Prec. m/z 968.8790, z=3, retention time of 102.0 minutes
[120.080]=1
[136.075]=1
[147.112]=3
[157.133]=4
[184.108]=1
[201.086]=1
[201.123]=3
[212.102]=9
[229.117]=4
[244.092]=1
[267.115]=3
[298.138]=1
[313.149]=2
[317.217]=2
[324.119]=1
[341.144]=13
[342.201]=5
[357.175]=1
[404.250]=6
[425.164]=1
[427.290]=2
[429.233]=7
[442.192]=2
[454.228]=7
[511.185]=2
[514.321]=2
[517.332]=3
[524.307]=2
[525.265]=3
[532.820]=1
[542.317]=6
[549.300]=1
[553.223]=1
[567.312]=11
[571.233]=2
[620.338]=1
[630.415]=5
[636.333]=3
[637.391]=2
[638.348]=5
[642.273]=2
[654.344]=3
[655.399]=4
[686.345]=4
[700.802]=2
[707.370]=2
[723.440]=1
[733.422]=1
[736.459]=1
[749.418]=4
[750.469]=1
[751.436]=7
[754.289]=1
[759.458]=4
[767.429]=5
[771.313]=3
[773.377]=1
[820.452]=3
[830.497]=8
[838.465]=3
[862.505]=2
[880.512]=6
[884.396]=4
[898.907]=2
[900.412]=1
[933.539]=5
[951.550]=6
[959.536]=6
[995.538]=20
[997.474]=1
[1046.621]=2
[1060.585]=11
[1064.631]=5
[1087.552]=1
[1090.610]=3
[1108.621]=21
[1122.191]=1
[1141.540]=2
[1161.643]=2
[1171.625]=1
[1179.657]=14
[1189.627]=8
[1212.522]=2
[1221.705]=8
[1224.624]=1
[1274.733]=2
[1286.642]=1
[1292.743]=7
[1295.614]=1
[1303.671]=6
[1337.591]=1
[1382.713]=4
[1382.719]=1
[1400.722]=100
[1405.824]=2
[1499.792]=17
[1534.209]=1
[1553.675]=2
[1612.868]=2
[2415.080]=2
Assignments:
- y1+, 147.11
- y3+, 317.22
- y4+, 404.25
- y5+, 517.33
- y6+, 630.42
- y7+, 759.46
- y8+, 830.50
- y9+, 959.54
- y10+, 1060.59
- y11+, 1189.63
- y12+, 1303.67
- y13+, 1400.72
- y14+, 1499.79
- y15+, 1612.87
- b5+, 525.27
- b6+, 638.35
- b7+, 751.44
- b8+, 838.47
- b9+, 951.55
- b10+, 1064.63
- b11+, 1179.66
- b12+, 1292.74
- b13+, 1405.82
- y11-H2O+, 1171.63
- y12-NH3+, 1286.64
- y13-H2O+, 1382.71
- b6-H2O+, 620.34
- b7-H2O+, 733.42
- b8-H2O+, 820.45
- b9-H2O+, 933.54
- b10-H2O+, 1046.62
- b11-H2O+, 1161.64
- b12-H2O+, 1274.73
- a2+, 157.13
- a7+, 723.44
- int(PN-CO), 184.11
- int(EA), 201.09
- int(LS), 201.12
- int(PN), 212.10
- int(ID), 229.12
- int(NE), 244.09
- int(PNE), 341.14
- int(LID), 342.20
- int(NEL), 357.18
- int(LLSL), 427.29
- int(SLID), 429.23
- int(PNET), 442.19
- int(LPNE), 454.23
- int(PNELL), 567.31
- int(PNETE), 571.23
- int(PNETEA), 642.27
- int(PNELLS), 654.34
Candidate: ALPNELLSLIDIIVPNETEAELLSGIK - confident, 99%
Elemental formula: C131H222N30O43 | Monoisotopic mass: 2903.6107 Da | Precursor error: +1.5 ppm | Bond coverage: 21 of 26

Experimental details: Organism(s): Staphylococcus aureus. The study asks how host-mediated stress (acidic pH, neutrophils, murine abscesses) and antibiotic treatment promote antibiotic-tolerant persisters in Staphylococcus aureus. Proteomics of insoluble protein fractions was used to link protein aggregation with dormancy and regrowth. Sample conditions: extract: insoluble protein fraction, trypsin digest. Digestion of the proteins employed trypsin. Measured on Q Exactive.